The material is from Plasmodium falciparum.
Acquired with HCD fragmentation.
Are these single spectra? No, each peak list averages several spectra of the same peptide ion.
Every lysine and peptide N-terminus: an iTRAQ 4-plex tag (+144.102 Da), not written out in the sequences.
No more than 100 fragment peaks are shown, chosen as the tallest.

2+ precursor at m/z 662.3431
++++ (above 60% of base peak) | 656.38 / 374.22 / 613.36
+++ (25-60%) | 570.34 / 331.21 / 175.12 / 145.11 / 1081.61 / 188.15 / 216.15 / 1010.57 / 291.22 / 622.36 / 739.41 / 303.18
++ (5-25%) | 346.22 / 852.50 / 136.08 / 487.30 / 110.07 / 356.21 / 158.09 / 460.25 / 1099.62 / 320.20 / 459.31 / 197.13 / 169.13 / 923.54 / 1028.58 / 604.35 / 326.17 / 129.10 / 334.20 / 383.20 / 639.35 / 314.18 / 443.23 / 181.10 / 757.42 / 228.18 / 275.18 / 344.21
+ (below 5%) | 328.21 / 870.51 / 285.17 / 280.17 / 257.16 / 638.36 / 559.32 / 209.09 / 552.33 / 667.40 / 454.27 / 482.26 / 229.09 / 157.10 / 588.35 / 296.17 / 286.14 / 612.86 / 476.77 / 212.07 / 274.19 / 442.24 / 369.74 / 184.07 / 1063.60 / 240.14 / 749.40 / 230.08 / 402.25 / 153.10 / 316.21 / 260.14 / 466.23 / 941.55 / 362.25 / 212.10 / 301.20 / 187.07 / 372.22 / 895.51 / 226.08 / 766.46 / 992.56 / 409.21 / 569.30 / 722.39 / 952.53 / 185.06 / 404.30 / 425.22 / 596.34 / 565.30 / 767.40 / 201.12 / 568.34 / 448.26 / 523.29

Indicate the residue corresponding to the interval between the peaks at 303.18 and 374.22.
The gap comes to 71.04. The residue that fits is alanine (A), residue mass 71.04.

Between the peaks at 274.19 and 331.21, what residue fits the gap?
A residue mass of 57.02, that of glycine (G), matches the observed gap of 57.02.

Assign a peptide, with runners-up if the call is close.
ASALT(ph)PVEGVR (secure)

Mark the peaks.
{"int GV-CO": 129.10, "whole tag": 145.11, "int GV": 157.10, "y1-NH3": 158.09, "int PV-CO": 169.13, "y1": 175.12, "int EG": 187.07, "a1": 188.15, "int PV": 197.13, "b1": 216.15, "y2-NH3": 257.16, "y2": 274.19, "a2": 275.18, "y5^2": 280.17, "b2-H2O": 285.17, "int VEG": 286.14, "b2": 303.18, "y3-NH3": 314.18, "int PVE": 326.17, "y3": 331.21, "a3": 346.22, "b3-H2O": 356.21, "b3": 374.22, "int PVEG": 383.20, "y4-H2O": 442.24, "y4-NH3": 443.23, "a4": 459.31, "y4": 460.25, "int PVEGV": 482.26, "b4": 487.30, "y5": 559.32, "b5-H3PO4": 570.34, "parent-H3PO4^2": 613.36, "y6-H2O": 638.36, "y6-NH3": 639.35, "y6": 656.38, "b6-H3PO4": 667.40, "y7-H3PO4": 739.41, "b7-H3PO4": 766.46, "y8-H3PO4": 852.50, "b8-H3PO4": 895.51, "y9-H3PO4": 923.54, "b9-H3PO4": 952.53, "y10-H3PO4": 1010.57}

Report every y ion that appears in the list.
y1, y2, y3, y4, y5 and y6.

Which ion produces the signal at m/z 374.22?
m/z 374.22 is assigned as b3, that is, the first 3 residues (ASA), charge 1+.